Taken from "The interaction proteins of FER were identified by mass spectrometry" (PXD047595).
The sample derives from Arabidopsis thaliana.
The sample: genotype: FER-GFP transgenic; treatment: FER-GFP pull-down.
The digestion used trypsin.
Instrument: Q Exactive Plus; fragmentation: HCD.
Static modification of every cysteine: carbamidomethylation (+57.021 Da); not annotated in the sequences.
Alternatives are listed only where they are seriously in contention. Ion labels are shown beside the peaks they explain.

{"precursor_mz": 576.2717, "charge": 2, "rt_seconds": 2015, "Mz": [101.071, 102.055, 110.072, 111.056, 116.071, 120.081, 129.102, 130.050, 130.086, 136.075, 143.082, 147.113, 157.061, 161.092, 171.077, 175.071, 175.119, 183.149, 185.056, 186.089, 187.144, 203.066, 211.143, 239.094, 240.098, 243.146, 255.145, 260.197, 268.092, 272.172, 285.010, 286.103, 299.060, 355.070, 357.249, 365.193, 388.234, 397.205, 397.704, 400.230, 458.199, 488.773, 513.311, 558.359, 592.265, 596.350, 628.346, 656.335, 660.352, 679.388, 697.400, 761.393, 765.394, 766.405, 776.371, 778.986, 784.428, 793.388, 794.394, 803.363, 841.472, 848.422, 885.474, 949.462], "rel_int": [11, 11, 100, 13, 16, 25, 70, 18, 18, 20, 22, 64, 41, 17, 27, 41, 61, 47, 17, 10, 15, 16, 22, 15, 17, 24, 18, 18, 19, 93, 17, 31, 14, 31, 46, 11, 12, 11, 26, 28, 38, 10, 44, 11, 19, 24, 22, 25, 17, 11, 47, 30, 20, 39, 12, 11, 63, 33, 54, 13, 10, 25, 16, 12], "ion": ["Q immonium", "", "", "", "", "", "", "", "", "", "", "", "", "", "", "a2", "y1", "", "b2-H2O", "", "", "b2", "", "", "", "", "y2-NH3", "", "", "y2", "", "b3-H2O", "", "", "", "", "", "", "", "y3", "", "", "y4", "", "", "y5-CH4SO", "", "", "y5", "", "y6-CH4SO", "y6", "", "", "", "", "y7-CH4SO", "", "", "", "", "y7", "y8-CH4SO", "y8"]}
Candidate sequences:
#1 DSTSTM(+15.99)LQPR (prob. 0.99)
Calculated monoisotopic mass: 1150.5288 Da | Neutral mass: 1150.529 Da | Termini: one end was not made by the enzyme | Order not shown by the fragments: D1-S2